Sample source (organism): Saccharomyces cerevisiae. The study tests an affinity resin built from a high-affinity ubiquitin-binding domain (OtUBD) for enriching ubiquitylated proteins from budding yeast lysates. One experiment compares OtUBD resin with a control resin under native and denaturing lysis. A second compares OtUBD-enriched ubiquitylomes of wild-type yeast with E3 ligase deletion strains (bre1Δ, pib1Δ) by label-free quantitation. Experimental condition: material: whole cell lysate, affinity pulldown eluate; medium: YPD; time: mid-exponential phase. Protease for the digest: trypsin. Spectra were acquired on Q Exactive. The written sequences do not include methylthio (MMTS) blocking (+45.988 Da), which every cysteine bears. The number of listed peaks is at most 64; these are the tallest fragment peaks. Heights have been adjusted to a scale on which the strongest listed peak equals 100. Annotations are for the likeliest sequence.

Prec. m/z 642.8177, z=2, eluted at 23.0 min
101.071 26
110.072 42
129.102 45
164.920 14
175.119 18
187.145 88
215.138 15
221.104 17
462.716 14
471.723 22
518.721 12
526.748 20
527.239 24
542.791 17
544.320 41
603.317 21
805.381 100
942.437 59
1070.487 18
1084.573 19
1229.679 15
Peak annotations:
| m/z | ion |
|---|---|
| 101.07 | Imm-Q |
| 110.07 | Imm-H |
| 175.12 | y1 |
| 187.15 | a2 |
| 215.14 | b2 |
| 462.72 | y8-H2O^2+ |
| 471.72 | y8^2+ |
| 526.75 | y9-H2O^2+ |
| 527.24 | y9-NH3^2+ |
| 603.32 | y5 |
| 805.38 | y7 |
| 942.44 | y8 |
| 1070.49 | y9 |
What it could be:
- TIQHSDSQVNR	almost certain
Mods: none | Chemical formula: C51H85N19O20 | Calculated mass: 1283.6218 Da | Mass error: -0.8 ppm | Intensity explained: 72% | Measured neutral mass: 1283.621 Da | Order taken from the database: T1-I2, S5-D6, S7-N10